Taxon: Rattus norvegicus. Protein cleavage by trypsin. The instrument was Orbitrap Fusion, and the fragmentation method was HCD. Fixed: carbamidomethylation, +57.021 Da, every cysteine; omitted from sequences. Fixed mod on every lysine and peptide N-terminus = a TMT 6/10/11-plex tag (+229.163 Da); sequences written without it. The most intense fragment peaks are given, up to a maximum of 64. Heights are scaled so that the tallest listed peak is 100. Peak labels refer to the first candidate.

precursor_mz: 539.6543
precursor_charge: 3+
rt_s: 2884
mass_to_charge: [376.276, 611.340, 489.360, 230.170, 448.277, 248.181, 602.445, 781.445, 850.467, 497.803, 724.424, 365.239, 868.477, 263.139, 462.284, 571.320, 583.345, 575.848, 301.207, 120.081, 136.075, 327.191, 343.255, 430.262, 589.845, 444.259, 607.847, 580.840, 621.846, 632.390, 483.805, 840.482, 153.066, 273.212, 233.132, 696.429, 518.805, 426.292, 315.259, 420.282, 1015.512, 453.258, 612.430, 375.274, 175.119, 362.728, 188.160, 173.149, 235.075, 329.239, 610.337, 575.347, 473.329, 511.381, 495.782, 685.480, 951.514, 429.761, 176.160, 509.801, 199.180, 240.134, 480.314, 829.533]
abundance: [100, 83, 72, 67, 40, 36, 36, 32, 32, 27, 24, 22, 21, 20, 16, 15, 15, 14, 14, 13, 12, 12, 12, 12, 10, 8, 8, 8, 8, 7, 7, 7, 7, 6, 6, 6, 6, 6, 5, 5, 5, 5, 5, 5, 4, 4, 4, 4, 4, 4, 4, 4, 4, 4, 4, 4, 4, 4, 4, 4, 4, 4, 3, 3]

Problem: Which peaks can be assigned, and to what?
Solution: y1 +K = 376.276, y2 +I = 489.360, y3 +L = 602.445, b1 +A = 301.207, b2 +F = 448.277, b3 +Y = 611.340, b4 +L = 724.424, b5 +G = 781.445, b6 +S = 868.477, b7 +M[+15.9949] = 1015.512, y4-CH4SO = 685.480, y6-CH4SO = 829.533, b2-H2O = 430.262, b6-H2O = 850.467, b7-CH4SO = 951.514, a1 = 273.212, a2 = 420.282, a3 = 583.345, a4 = 696.429, a6 = 840.482, SM[+15.9949] internal = 235.075, imm(F) = 120.081, imm(Y) = 136.075, cleaved tag = 230.170

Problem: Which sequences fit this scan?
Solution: AFYLGSM[+15.9949]LIK
P(correct): 0.99
Other possibilities: none in contention